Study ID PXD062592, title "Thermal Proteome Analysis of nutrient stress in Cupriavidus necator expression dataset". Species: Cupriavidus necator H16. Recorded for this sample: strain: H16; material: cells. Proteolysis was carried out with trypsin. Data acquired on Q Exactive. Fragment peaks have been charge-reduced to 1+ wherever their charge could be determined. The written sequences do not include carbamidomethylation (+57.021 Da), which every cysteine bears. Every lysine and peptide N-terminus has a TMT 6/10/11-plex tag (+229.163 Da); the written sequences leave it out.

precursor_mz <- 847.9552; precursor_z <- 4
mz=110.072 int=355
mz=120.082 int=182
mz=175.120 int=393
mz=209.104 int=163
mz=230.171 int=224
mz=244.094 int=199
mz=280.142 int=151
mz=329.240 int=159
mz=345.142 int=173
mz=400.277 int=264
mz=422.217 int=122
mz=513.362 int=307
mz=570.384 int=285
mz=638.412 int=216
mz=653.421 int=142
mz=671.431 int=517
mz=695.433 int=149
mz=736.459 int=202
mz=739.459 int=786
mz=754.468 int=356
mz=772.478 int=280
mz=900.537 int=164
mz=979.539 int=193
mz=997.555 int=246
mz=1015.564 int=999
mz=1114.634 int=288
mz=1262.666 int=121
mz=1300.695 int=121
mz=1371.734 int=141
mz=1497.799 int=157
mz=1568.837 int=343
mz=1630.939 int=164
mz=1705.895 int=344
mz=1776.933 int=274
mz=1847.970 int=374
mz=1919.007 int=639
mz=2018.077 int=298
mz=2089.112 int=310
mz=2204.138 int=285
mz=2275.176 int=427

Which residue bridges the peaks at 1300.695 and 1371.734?
The spacing of 71.039 matches alanine (A), whose residue mass is 71.037.

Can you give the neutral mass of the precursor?
The expression (m/z − 1.00728) × 4 evaluates to 3387.792 Da.

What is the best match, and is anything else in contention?
VALGTTQDVADAVAAAHAAFPAWADTPPLRR - high

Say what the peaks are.
110.072: H immonium, 120.082: F immonium, 175.120: y1, 209.104: AH internal, 230.171: whole tag, 244.094: QD internal, 280.142: AAH internal, 329.240: b1, 345.142: TQD internal, 400.277: b2, 513.362: b3, 570.384: b4, 638.412: y5, 653.421: b5-H2O, 671.431: b5, 739.459: y6, 754.468: b6-H2O, 772.478: b6, 900.537: b7, 997.555: b8-H2O, 1015.564: b8, 1114.634: b9, 1262.666: y11-NH3, 1300.695: b11, 1371.734: b12, 1497.799: y13, 1568.837: y14, 1705.895: y15, 1776.933: y16, 1847.970: y17, 1919.007: y18, 2018.077: y19, 2089.112: y20, 2204.138: y21, 2275.176: y22

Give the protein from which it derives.
methylmalonate-semialdehyde dehydrogenase (CoA acylating) (mmsA2, Q0K5K0), residues 46 to 76 (shared; other genes: 1).

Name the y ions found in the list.
y1, y5, y6, y13, y14, y15, y16, y17, y18, y19, y20, y21 and y22.

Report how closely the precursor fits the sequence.
A theoretical m/z of 847.9545 puts the error at +0.8 ppm.